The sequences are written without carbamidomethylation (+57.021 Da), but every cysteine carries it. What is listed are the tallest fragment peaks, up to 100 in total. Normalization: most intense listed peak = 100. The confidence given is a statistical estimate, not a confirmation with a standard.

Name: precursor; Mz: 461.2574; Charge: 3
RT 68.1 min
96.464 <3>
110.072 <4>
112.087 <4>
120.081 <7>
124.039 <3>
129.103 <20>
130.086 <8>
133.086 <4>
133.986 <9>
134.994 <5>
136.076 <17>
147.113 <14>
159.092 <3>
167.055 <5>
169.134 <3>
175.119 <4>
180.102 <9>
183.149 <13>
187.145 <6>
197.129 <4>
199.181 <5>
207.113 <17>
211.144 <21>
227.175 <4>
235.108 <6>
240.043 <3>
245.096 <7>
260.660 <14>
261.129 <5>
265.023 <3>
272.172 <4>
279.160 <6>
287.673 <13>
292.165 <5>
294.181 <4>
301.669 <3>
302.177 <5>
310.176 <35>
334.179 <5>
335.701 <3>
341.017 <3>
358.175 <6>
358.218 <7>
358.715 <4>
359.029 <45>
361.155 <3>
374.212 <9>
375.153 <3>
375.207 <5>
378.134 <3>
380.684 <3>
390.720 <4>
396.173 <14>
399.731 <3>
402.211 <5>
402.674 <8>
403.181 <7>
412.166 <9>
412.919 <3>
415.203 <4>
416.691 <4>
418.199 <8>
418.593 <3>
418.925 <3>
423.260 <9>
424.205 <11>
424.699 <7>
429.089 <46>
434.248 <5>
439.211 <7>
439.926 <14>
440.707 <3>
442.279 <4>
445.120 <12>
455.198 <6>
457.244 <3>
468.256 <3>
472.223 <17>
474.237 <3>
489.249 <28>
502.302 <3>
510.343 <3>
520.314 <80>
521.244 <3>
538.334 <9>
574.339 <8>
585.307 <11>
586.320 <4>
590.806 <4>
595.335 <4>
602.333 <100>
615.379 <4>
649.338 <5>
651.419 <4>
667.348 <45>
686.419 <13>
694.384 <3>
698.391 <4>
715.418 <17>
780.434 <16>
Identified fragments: 602.333 is b5 | 520.314 is y4 | 667.348 is y5 | 310.176 is y2 | 489.249 is b4 | 211.144 is internal-PL | 129.103 is y1-18 | 136.076 is Imm-Y | 715.418 is b6 | 472.223 is b4-17 | 780.434 is y6 | 260.660 is y4^2+ | 439.926 is p-64^3+ | 147.113 is y1 | 183.149 is internal-PL-28 | 585.307 is b5-17 | 538.334 is b5-64 | 374.212 is internal-ILM[Oxidation] | 423.260 is y3 | 574.339 is a5 | 130.086 is y1-17 | 245.096 is internal-M[Oxidation]P | 199.181 is internal-IL-28 | 292.165 is y2-18 | 375.207 is b3 | 302.177 is y5-64^2+ | 261.129 is internal-LM[Oxidation] | 334.179 is y5^2+ | 227.175 is internal-IL | 698.391 is b6-17 | 651.419 is b6-64 | 390.720 is y6^2+ | 474.237 is internal-M[Oxidation]VNI | 361.155 is internal-M[Oxidation]VN | 521.244 is internal-M[Oxidation]PLY | 301.669 is b5^2+ | 502.302 is y4-18
Best match: KM[Oxidation]VNILM[Oxidation]PLYK, 99%
Chemical formula: C63H108N14O16S2
Theoretical neutral mass: 1380.7509 Da
Share of listed intensity explained: 58%
Species: Pristionchus pacificus
Residues whose order the peaks leave open: K1-V3

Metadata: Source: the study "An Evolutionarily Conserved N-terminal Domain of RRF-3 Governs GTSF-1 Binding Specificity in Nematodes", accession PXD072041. The study's record names Caenorhabditis briggsae and Pristionchus pacificus. The study tests whether the nematode GTSF-1 binds the RNA-dependent RNA polymerase RRF-3, rather than PIWI, across nematode species, and maps the binding domain. Immunoprecipitation with mass spectrometry of GTSF-1 from gravid adult lysates of C. briggsae and P. pacificus was compared with rabbit IgG control pull-downs or gtsf-1 deletion animals, with 4 biological replicates. The sample: material: whole animals (gravid adults); genotype: wild type; treatment: IgG control (rabbit IgG); time: adult; extract: immunoprecipitation. The enzyme used for digestion was trypsin. Instrument: Q Exactive Plus, HCD.